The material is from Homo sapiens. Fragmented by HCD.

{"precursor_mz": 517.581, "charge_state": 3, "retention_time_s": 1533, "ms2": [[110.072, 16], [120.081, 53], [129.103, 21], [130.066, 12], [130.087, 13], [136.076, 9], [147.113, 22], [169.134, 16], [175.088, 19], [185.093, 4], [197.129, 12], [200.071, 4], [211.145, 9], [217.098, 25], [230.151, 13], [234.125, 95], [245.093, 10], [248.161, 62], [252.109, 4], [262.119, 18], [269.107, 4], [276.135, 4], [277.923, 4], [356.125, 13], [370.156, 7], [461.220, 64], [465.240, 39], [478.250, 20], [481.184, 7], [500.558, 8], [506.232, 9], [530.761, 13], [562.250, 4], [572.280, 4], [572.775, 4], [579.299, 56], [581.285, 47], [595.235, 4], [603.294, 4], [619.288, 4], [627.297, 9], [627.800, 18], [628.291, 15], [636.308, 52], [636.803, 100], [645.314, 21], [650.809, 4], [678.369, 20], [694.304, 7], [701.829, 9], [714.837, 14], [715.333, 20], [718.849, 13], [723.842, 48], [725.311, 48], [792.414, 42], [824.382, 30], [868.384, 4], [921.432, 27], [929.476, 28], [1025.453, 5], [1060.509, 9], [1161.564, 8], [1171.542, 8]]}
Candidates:
* NFQTMHNVTTETK	99%
Formula: C65H103N19O23S; Calculated monoisotopic mass: 1549.7195 Da; Share of listed intensity explained: 63%; Cleavages seen: 11 of 12; Order not fixed by the main ion series: T10-E11
Marked peaks:
* 110.072 = imm. H
* 120.081 = imm. F
* 129.103 = y1-H2O
* 130.087 = y1-NH3
* 147.113 = y1
* 230.151 = y2-H2O
* 234.125 = a2
* 245.093 = b2-NH3
* 248.161 = y2
* 252.109 = internal-HN
* 262.119 = b2
* 269.107 = internal-MH
* 276.135 = internal-FQ
* 370.156 = internal-TMH
* 465.240 = y8^2
* 478.250 = y4
* 530.761 = y9^2
* 572.280 = y10-H2O^2
* 572.775 = y10-NH3^2
* 579.299 = y5
* 581.285 = y10^2
* 636.308 = y11-H2O^2
* 636.803 = y11-NH3^2
* 645.314 = y11^2
* 678.369 = y6
* 694.304 = b12-NH3^2
* 718.849 = y12^2
* 792.414 = y7
* 929.476 = y8
* 1060.509 = y9
* 1161.564 = y10